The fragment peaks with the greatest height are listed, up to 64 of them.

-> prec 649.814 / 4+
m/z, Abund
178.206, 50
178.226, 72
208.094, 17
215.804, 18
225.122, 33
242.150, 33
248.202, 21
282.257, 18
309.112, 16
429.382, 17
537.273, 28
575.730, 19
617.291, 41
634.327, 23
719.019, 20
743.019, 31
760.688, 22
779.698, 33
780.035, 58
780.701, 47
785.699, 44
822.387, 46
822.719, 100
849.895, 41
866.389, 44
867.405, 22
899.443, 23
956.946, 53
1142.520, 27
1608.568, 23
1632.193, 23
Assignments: 537.27 y4; 866.39 y7 +DDV; 849.90 y13^2; 899.44 y14^2 +V; 956.95 y15^2 +D; 719.02 y16^3 +K[+114.0429]; 785.70 y18^3 +EA; 242.15 b2 +IQ; 225.12 b2-NH3
Rank 1: IQEAK[+114.0429]DVYKEHFQDDVFNEK
Est. probability: 90%
Lower-ranked matches: none found
Elemental formula: C115H170N30O39; Calculated mass: 2595.2241 Da; Share of listed intensity explained: 30%; Backbone bonds with an ion: 7 of 19; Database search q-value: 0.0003; Protein: Nicotinamide phosphoribosyltransferase (NAMPT, P43490); Protein's organism: Homo sapiens; Order taken from the database: I1-Q2, E3-A4, Y8-Q13, D14-V16, F17-K20

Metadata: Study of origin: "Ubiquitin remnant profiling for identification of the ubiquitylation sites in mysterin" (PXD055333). Organism: Homo sapiens. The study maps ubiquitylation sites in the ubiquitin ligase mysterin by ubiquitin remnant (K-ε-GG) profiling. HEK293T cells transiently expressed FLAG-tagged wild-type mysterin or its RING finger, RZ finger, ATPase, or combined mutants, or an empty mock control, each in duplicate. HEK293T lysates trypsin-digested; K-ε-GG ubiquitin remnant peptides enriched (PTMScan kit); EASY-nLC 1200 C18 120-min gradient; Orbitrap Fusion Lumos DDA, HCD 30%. Conditions of this sample: strain: HEK293T; material: cells; genotype: mysterin RING finger mutant (H4014N) overexpression; extract: K-ε-GG ubiquitin remnant peptide enrichment. For digestion, trypsin was used. Spectra were acquired by HCD fragmentation; the instrument was Orbitrap Fusion Lumos.